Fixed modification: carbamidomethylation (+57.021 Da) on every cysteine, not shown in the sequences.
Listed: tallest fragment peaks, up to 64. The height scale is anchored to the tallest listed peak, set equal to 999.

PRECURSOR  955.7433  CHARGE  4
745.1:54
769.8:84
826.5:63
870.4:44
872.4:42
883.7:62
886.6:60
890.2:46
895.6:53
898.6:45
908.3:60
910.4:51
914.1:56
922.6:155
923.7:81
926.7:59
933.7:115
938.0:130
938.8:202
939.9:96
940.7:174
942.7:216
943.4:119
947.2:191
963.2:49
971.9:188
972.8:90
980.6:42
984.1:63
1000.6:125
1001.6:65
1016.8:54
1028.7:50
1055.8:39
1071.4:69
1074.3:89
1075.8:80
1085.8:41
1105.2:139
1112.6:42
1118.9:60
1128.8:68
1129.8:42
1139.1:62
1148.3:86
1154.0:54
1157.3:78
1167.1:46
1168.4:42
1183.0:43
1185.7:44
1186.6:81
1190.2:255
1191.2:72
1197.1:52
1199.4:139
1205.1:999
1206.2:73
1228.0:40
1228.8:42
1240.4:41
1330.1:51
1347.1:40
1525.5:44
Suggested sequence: AHGNETYVLLNNTSHNIPLGWFNVKDLNVQNLGK (prob. 0.99)
PTMs: none
Formula: C171H263N49O51
Matched intensity: 28%
Backbone bonds with an ion: 7 of 33
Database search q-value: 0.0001
Order taken from the database: A1-H2, G3-V8, L9-T13, H15-I17, P18-V24, D26-K34
Fragment matches: y9 at 1000.6, y10 at 1128.8, y17²⁺ at 971.9, y20³⁺ at 769.8, y21²⁺ at 1197.1, y32³⁺ at 1205.1, b8 at 872.4, y9+i at 1001.6, y10+i at 1129.8

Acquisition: Taxon: Staphylococcus aureus. Experimental condition: genotype: wild type; treatment: albumin bait; extract: albumin pull-down. Proteolytic enzyme: trypsin. Fragmentation: CID; instrument: LTQ Orbitrap Elite. Expect fragment mass errors of up to 0.5 m/z.